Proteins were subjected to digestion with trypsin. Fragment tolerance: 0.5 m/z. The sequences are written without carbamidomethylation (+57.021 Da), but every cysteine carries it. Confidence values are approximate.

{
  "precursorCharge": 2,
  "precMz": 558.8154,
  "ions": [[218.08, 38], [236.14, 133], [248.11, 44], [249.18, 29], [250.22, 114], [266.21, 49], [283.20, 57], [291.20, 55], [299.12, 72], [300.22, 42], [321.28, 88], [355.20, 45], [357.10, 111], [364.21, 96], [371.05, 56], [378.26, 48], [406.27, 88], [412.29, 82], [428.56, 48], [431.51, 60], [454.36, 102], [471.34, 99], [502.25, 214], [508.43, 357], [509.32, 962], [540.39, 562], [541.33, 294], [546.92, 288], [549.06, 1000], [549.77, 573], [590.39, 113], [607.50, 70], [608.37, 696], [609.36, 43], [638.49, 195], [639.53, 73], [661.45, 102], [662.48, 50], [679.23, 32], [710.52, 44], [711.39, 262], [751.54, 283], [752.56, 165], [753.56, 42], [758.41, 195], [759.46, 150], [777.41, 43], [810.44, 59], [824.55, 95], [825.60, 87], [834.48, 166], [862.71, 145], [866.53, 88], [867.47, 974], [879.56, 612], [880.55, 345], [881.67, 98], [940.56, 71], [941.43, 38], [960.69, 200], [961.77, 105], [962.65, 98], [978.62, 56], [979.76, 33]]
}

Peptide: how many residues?
Length: 10 residues.

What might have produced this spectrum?
1) LK[+8.0142]GVSDPEQK[+8.0142] (confidence 0.99)

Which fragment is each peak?
250.22 [b2], 266.21 [y2-17], 283.20 [y2], 378.26 [a4], 406.27 [b4], 412.29 [y3], 502.25 [y9^2+], 509.32 [y4], 549.77 [precursor-18^2+], 590.39 [b6-18], 608.37 [b6], 609.36 [b6 isotope], 711.39 [y6], 810.44 [y7], 834.48 [b8], 867.47 [y8]